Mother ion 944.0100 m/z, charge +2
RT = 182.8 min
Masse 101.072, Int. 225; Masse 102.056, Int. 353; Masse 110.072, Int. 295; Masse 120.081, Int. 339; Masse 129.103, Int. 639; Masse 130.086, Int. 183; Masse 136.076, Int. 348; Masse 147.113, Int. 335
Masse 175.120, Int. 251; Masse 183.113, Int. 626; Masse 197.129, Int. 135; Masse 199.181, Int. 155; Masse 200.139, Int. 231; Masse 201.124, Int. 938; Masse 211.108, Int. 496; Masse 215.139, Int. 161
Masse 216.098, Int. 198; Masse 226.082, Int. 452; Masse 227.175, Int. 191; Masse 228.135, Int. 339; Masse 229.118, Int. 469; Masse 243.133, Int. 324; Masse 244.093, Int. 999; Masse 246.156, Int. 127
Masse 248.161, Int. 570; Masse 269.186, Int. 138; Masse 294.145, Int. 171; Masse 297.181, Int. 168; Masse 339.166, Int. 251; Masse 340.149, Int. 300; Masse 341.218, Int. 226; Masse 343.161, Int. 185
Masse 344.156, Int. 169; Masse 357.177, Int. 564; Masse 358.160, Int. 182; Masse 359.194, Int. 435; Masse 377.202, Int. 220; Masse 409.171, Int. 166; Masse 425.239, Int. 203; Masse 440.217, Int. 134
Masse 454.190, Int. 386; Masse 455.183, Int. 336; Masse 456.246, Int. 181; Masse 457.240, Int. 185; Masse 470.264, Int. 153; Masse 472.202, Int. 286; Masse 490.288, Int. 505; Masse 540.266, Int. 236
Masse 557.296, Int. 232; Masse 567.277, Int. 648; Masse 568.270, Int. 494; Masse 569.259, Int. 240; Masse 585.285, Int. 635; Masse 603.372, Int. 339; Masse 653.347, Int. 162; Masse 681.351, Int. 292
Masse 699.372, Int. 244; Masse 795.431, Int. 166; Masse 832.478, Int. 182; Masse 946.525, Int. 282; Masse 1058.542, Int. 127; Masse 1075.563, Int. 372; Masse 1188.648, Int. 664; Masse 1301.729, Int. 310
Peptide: EVENLILENTQLLETK selected as M+1
Assignment confidence: 90%
Next best: none
Modifications: none
Observed mass: 1886.005 Da (M+1 peak)
Order not shown by the fragments: E1-V2, T10-Q11
Marked peaks:
Masse 101.072, Int. 225 immonium Q; Masse 102.056, Int. 353 a1; Masse 110.072, Int. 295 ?; Masse 120.081, Int. 339 ?; Masse 129.103, Int. 639 y1-H2O; Masse 130.086, Int. 183 y1-NH3; Masse 136.076, Int. 348 ?; Masse 147.113, Int. 335 y1
Masse 175.120, Int. 251 ?; Masse 183.113, Int. 626 ?; Masse 197.129, Int. 135 ?; Masse 199.181, Int. 155 internal LI-CO; Masse 200.139, Int. 231 internal NL-CO; Masse 201.124, Int. 938 a2; Masse 211.108, Int. 496 b2-H2O; Masse 215.139, Int. 161 internal LE-CO
Masse 216.098, Int. 198 internal NT; Masse 226.082, Int. 452 internal EN-H2O; Masse 227.175, Int. 191 internal LI; Masse 228.135, Int. 339 internal NL; Masse 229.118, Int. 469 b2; Masse 243.133, Int. 324 internal LE; Masse 244.093, Int. 999 internal EN; Masse 246.156, Int. 127 ?
Masse 248.161, Int. 570 y2; Masse 269.186, Int. 138 ?; Masse 294.145, Int. 171 ?; Masse 297.181, Int. 168 ?; Masse 339.166, Int. 251 internal ENL-H2O; Masse 340.149, Int. 300 b3-H2O; Masse 341.218, Int. 226 internal NLI; Masse 343.161, Int. 185 internal VEN
Masse 344.156, Int. 169 internal NTQ; Masse 357.177, Int. 564 internal ENL; Masse 358.160, Int. 182 b3; Masse 359.194, Int. 435 y3-H2O; Masse 377.202, Int. 220 y3; Masse 409.171, Int. 166 ?; Masse 425.239, Int. 203 ?; Masse 440.217, Int. 134 ?
Masse 454.190, Int. 386 b4-H2O; Masse 455.183, Int. 336 ?; Masse 456.246, Int. 181 internal VENL; Masse 457.240, Int. 185 internal NTQL; Masse 470.264, Int. 153 internal ENLI; Masse 472.202, Int. 286 b4; Masse 490.288, Int. 505 y4; Masse 540.266, Int. 236 ?
Masse 557.296, Int. 232 a5; Masse 567.277, Int. 648 b5-H2O; Masse 568.270, Int. 494 ?; Masse 569.259, Int. 240 ?; Masse 585.285, Int. 635 b5; Masse 603.372, Int. 339 y5; Masse 653.347, Int. 162 ?; Masse 681.351, Int. 292 b6-NH3
Masse 699.372, Int. 244 ?; Masse 795.431, Int. 166 ?; Masse 832.478, Int. 182 y7; Masse 946.525, Int. 282 y8; Masse 1058.542, Int. 127 y9-NH3; Masse 1075.563, Int. 372 y9; Masse 1188.648, Int. 664 y10; Masse 1301.729, Int. 310 y11

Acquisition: The specimen is from Homo sapiens. Sample details: strain: ZR-75-1; material: cultured breast cancer cells; health: breast carcinoma cell line; method: label-free LC-MS/MS, Q Exactive. enzyme=trypsin. The method of fragmentation was HCD.